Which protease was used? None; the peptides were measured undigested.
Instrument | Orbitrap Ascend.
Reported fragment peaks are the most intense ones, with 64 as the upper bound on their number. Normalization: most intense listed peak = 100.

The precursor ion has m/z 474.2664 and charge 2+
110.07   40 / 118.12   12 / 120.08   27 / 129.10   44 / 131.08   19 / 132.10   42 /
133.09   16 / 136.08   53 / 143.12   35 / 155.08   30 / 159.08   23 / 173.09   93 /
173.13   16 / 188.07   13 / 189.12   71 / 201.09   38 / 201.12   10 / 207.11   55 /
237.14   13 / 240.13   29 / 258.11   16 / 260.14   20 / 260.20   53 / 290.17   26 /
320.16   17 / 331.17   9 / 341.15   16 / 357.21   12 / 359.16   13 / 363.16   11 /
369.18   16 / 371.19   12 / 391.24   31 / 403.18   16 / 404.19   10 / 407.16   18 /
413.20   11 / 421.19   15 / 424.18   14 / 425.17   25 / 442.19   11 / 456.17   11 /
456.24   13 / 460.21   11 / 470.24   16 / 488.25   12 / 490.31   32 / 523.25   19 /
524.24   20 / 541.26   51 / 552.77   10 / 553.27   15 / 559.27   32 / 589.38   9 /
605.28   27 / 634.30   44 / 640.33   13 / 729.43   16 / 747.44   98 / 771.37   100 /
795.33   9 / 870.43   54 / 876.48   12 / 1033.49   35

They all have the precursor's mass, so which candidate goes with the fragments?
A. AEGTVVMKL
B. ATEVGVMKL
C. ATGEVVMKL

AEGTVVMKL (A).

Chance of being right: 0.99
Fragment ions: y1 at 132.10, a2 at 173.09, b2 at 201.09, b3 at 258.11, y2 at 260.20, b4-H2O at 341.15, internal GTVV at 357.21, b4 at 359.16, y3 at 391.24, y4 at 490.31, y5 at 589.38, y7-H2O at 729.43, y7 at 747.44, y8 at 876.48